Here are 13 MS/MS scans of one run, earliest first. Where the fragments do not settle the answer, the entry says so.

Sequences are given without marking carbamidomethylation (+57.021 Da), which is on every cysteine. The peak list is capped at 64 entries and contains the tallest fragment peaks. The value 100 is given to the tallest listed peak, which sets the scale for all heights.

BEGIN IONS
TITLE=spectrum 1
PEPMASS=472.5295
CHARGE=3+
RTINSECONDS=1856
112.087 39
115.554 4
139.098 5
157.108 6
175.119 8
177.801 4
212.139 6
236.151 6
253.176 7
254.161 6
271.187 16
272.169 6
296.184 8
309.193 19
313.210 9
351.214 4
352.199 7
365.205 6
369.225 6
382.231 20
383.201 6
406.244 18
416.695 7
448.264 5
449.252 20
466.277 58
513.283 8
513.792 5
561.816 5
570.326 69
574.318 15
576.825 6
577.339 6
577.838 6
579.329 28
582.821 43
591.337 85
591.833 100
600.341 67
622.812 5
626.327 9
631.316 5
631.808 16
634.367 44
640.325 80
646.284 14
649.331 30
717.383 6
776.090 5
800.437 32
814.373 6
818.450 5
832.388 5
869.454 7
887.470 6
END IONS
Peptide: none found

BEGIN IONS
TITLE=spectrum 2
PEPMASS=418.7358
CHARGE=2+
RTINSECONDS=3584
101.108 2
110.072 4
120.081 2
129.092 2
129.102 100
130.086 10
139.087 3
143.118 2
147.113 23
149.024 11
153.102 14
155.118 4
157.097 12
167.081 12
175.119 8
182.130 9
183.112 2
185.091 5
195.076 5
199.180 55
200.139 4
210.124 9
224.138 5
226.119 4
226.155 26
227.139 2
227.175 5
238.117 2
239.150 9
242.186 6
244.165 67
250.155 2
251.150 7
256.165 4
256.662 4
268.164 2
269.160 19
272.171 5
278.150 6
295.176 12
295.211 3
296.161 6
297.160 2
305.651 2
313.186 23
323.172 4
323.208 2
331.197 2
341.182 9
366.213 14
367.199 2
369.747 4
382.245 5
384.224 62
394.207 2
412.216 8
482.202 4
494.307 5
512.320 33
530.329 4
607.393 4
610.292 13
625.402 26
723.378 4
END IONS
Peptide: KAILS[+79.9663]PK
Certainty: 0.70
Next best: LLGT[+79.9663]KPK - 0.10
More than one peptide fits the precursor and some of the fragments.
Ion assignments for the leading candidate: 147.113 is y1 | 244.165 is y2 | 200.139 is b2 | 297.160 is b5++ | 129.102 is y1-H2O | 130.086 is y1-NH3 | 226.155 is y2-H2O | 227.139 is y2-NH3 | 313.186 is y3-H3PO4 | 182.130 is b2-H2O | 183.112 is b2-NH3 | 295.211 is b3-H2O | 101.108 is a1 | 369.747 is precursor-H3PO4++

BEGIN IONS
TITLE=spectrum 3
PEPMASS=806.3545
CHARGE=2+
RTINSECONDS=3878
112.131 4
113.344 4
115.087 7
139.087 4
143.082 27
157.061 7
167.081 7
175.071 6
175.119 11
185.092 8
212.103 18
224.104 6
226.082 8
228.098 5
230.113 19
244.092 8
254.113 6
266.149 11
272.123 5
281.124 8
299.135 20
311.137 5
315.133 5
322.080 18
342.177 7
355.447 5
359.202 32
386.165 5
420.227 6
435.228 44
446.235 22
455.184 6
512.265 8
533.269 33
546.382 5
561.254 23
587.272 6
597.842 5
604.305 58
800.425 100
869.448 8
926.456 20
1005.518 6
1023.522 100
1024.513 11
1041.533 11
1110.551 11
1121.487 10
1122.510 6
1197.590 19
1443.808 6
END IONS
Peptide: AASSSSPGS[+79.9663]PVASSPSR
Certainty: 0.99
Molecular formula: C61H103N20O29P
Taxon: Homo sapiens
Ion assignments: 175.119 is y1 | 359.202 is y3 | 446.235 is y4 | 533.269 is y5 | 604.305 is y6 | 800.425 is y8 | 1121.487 is y11 | 561.254 is y11++ | 143.082 is b2 | 230.113 is b3 | 342.177 is y3-NH3 | 587.272 is y6-NH3 | 869.448 is y9-H3PO4 | 435.228 is y9-H3PO4++ | 926.456 is y10-H3PO4 | 1023.522 is y11-H3PO4 | 512.265 is y11-H3PO4++ | 1110.551 is y12-H3PO4 | 1197.590 is y13-H3PO4 | 212.103 is b3-H2O | 299.135 is b4-H2O | 386.165 is b5-H2O | 115.087 is a2 | 157.061 is SS-H2O internal | 167.081 is SP-H2O internal | 175.071 is SS internal | 185.092 is SP internal | 254.113 is SSP-H2O internal | 272.123 is SSP internal | 322.080 is PGS[+79.9663] internal

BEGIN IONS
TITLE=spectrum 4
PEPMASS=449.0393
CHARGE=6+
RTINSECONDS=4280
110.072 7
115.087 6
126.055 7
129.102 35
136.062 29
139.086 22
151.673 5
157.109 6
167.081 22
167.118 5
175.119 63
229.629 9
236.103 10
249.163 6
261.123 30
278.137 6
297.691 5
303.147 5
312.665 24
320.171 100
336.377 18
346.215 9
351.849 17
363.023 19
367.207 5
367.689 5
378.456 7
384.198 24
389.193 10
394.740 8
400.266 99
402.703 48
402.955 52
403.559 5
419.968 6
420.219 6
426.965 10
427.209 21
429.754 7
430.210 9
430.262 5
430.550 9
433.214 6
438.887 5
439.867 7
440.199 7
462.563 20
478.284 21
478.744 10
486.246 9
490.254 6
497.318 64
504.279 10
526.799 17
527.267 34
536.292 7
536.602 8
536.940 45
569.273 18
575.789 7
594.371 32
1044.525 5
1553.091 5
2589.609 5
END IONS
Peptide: not identified

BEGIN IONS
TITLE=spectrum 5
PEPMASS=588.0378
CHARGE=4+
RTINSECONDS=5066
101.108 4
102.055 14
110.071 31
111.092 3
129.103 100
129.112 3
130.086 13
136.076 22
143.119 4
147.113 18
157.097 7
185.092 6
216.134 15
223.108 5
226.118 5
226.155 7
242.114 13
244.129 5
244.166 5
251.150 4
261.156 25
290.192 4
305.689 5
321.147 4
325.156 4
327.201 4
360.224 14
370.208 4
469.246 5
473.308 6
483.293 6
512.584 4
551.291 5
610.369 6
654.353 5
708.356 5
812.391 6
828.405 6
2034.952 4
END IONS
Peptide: KPSGLNGEAS[+79.9663]KSQEM[+15.9949]VHLVNK
Certainty: 0.50
Next best: KPSGLNGEASKS[+79.9663]QEM[+15.9949]VHLVNK - 0.50
The fragments leave the site open.
Taxon: Homo sapiens
Ion assignments for the leading candidate: 147.113 is y1 | 261.156 is y2 | 360.224 is y3 | 473.308 is y4 | 610.369 is y5 | 305.689 is y5++ | 226.155 is b2 | 157.097 is b3++ | 370.208 is b4 | 483.293 is b5 | 654.353 is b7 | 129.103 is y1-H2O | 130.086 is y1-NH3 | 244.129 is y2-NH3 | 101.108 is a1 | 242.114 is PSG internal | 327.201 is LVN internal | 102.055 is imm(E) | 110.071 is imm(H)

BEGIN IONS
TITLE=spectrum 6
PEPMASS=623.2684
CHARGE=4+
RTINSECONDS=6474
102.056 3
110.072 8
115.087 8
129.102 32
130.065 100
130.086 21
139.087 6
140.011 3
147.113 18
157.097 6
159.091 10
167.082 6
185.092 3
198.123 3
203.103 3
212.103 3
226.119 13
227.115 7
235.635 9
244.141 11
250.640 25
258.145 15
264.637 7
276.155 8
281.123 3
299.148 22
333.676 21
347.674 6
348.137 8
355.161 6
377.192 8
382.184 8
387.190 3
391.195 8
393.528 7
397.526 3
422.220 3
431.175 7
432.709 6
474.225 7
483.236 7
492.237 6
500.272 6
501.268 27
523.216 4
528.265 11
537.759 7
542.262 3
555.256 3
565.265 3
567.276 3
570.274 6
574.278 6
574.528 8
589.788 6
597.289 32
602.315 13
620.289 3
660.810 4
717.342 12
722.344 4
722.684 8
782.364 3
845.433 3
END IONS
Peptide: SRFHS[+79.9663]PSTTWS[+79.9663]PNKDTPQEK
Certainty: 0.90
Next best: SRFHS[+79.9663]PS[+79.9663]TTWSPNKDTPQEK - 0.05
The fragments leave the site open.
Molecular formula: C101H154N30O40P2
Taxon: Homo sapiens
Ion assignments for the leading candidate: 147.113 is y1 | 276.155 is y2 | 501.268 is y4 | 602.315 is y5 | 717.342 is y6 | 845.433 is y7 | 244.141 is b2 | 528.265 is b4 | 264.637 is b4++ | 348.137 is b5++ | 129.102 is y1-H2O | 130.086 is y1-NH3 | 258.145 is y2-H2O | 387.190 is y3-NH3 | 227.115 is b2-NH3 | 597.289 is b5-H3PO4 | 299.148 is b5-H3PO4++ | 347.674 is b6-H3PO4++ | 391.195 is b7-H3PO4++ | 431.175 is b7-H2O++ | 492.237 is b9-H3PO4++ | 500.272 is a4 | 157.097 is PS-CO internal | 167.082 is PS-H2O internal | 185.092 is PS internal | 198.123 is PQ-CO internal | 203.103 is TT internal | 212.103 is PN internal | 226.119 is PQ internal | 355.161 is PQE internal | 102.056 is imm(E) | 110.072 is imm(H) | 159.091 is imm(W)

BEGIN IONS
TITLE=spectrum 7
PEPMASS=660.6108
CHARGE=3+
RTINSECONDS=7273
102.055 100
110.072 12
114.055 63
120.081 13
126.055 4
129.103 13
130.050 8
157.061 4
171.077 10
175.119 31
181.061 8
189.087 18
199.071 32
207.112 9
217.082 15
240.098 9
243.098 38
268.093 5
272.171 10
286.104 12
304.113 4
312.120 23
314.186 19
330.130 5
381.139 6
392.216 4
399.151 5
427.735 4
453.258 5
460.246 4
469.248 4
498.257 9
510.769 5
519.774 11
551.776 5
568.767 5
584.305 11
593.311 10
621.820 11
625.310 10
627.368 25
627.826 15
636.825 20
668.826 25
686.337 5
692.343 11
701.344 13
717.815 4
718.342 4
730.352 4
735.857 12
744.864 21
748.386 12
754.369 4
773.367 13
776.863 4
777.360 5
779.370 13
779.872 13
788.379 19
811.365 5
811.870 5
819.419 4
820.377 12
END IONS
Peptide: [+42.0106]-AESSESFTM[+15.9949]ASS[+79.9663]PAQRR
Certainty: 0.75
Next best: [+42.0106]-AESSESFTM[+15.9949]AS[+79.9663]SPAQRR - 0.20
The fragments leave the site open.
Taxon: Homo sapiens
Ion assignments for the leading candidate: 175.119 is y1 | 627.368 is y5 | 314.186 is y5++ | 717.815 is y12++ | 114.055 is b1 | 243.098 is b2 | 330.130 is b3 | 392.216 is y7-H3PO4++ | 427.735 is y8-H3PO4++ | 551.776 is y10-H3PO4++ | 625.310 is y11-H3PO4++ | 668.826 is y12-H3PO4++ | 776.863 is y14-H3PO4++ | 820.377 is y15-H3PO4++ | 312.120 is b3-H2O | 399.151 is b4-H2O | 286.104 is ESS-H2O internal | 304.113 is ESS internal | 453.258 is PAQR internal | 102.055 is imm(E) | 120.081 is imm(F) | 777.360 is y14-H3PO4++ iso1

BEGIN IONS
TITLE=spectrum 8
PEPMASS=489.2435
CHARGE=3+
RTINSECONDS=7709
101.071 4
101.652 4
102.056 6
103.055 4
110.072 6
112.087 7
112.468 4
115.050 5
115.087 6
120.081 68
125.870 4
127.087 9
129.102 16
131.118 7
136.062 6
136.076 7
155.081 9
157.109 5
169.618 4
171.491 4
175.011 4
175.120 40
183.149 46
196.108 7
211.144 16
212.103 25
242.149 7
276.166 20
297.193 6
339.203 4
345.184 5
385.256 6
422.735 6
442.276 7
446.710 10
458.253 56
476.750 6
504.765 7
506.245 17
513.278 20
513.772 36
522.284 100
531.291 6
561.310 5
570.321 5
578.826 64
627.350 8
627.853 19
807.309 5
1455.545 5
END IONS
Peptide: unassigned

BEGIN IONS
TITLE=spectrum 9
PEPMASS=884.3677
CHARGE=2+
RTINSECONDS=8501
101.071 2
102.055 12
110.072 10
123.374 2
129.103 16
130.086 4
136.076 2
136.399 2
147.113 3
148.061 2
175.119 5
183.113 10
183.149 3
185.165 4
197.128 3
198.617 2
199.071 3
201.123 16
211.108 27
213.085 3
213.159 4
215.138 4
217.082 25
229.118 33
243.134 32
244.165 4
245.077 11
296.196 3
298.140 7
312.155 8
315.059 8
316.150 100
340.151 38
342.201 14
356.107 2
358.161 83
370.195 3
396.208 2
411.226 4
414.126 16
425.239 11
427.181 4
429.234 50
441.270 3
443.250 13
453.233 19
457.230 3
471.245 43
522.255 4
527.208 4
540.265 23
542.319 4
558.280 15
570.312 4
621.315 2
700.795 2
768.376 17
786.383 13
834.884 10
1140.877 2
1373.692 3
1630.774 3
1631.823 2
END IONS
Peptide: unassigned

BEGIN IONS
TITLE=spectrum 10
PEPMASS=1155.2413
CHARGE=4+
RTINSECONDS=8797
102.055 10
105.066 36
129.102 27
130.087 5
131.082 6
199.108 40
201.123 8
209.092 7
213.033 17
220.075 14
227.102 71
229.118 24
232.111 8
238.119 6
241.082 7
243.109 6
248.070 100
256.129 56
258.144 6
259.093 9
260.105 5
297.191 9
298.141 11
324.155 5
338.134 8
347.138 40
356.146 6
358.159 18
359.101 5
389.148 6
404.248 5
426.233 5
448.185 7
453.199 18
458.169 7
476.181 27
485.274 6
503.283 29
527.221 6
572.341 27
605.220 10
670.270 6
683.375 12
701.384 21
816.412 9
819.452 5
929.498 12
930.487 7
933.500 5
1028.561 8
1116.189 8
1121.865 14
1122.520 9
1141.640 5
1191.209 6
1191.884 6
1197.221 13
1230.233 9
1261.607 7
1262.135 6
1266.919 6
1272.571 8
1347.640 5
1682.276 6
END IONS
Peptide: unassigned

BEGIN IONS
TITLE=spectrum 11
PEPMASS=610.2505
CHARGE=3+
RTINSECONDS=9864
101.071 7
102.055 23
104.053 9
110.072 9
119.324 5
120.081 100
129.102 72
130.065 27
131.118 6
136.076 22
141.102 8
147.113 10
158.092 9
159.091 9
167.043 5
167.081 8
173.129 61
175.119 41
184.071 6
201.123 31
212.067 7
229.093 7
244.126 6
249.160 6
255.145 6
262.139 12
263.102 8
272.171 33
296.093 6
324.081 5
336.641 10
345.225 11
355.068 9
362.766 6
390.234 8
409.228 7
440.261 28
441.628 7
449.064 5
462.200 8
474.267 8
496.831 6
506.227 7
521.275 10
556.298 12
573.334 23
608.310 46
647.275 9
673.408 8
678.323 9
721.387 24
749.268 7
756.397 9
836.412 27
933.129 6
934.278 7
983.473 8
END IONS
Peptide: NNM[+15.9949]TAS[+79.9663]MFDLSMKDK
Certainty: 0.45
Next best: NNM[+15.9949]T[+79.9663]ASMFDLSMKDK - 0.45; NNMT[+79.9663]ASM[+15.9949]FDLSMKDK - 0.05
The fragments leave the site open.
Ion assignments for the leading candidate: 147.113 is y1 | 262.139 is y2 | 390.234 is y3 | 521.275 is y4 | 608.310 is y5 | 721.387 is y6 | 836.412 is y7 | 983.473 is y8 | 229.093 is b2 | 129.102 is y1-H2O | 244.126 is y2-H2O | 678.323 is y12-H3PO4++ | 212.067 is b2-NH3 | 462.200 is SMKD internal | 104.053 is imm(M) | 120.081 is imm(F)

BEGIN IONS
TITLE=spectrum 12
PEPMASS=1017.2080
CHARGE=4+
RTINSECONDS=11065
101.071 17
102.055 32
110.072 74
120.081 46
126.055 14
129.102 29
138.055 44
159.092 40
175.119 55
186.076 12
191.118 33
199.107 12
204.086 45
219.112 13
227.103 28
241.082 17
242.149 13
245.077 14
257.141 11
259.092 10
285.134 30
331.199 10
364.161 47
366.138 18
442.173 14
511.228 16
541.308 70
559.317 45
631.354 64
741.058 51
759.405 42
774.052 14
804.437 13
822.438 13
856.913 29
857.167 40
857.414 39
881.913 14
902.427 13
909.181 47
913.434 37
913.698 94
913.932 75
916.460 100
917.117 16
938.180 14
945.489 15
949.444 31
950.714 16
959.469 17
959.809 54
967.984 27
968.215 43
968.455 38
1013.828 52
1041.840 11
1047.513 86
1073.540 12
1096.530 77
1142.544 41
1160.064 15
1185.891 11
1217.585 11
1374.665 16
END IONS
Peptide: no reliable match

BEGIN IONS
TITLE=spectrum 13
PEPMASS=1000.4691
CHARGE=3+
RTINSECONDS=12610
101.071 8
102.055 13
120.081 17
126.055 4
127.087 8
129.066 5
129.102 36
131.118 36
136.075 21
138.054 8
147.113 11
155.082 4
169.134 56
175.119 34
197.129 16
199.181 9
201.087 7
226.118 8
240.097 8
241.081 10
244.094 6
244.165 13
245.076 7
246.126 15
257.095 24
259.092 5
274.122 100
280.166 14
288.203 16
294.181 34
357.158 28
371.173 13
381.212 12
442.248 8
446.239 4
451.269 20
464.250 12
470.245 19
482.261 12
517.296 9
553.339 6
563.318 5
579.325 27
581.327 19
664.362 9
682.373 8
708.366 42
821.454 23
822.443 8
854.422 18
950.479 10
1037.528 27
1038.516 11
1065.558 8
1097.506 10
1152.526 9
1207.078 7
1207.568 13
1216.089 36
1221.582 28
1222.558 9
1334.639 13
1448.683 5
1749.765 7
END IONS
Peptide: no peptide assigned

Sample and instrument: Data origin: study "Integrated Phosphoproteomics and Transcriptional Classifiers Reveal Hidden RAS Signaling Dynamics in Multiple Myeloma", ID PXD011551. The sample analysed here came from Homo sapiens. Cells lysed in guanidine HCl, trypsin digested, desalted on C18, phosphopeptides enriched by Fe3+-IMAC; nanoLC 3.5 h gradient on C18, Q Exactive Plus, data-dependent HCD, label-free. Sample conditions: health: multiple myeloma; strain: MM.1S; extract: phosphopeptide enrichment (Fe3+-IMAC). Protease: trypsin. Instrument = Q Exactive Plus; fragmentation = HCD.